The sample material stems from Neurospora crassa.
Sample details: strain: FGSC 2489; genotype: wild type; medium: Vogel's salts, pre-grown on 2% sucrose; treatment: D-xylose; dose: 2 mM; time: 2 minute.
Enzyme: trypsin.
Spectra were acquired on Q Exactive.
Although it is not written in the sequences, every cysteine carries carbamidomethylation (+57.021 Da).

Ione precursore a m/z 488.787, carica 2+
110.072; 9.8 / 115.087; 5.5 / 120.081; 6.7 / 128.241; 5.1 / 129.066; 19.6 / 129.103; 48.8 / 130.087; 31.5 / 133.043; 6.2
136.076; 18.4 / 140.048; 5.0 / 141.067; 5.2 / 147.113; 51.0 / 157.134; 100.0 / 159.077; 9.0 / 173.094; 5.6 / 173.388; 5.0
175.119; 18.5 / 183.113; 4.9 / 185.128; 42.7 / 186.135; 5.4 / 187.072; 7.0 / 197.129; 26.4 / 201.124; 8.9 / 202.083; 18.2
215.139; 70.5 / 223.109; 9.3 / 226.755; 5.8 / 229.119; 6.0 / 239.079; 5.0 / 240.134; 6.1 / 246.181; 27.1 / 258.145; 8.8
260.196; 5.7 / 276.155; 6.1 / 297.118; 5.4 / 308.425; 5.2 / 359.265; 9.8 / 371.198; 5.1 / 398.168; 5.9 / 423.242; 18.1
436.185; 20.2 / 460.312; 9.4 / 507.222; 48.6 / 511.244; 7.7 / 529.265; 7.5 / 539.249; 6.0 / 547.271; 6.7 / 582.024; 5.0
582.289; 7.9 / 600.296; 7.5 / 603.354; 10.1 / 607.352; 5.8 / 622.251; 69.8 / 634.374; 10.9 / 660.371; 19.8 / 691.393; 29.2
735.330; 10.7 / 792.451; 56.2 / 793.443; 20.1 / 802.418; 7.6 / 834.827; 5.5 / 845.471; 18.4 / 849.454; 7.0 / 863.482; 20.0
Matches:
#1 LATGSSTIVK, probability 99%
Modifications: none
Chemical formula: C42H77N11O15
Calculated monoisotopic mass: 975.5601 Da
Explained intensity: 44%
Backbone bonds with an ion: 8 of 9
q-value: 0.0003
Order not fixed by the main ion series: none
Peak annotations:
y1-H2O: 129.10
y1-NH3: 130.09
y1: 147.11
a2: 157.13
b2: 185.13
y2: 246.18
y3: 359.27
y9-H2O 2+: 423.24
y4: 460.31
b7-H2O: 600.30
y6: 634.37
y7: 691.39
y8: 792.45
y9-H2O: 845.47
y9: 863.48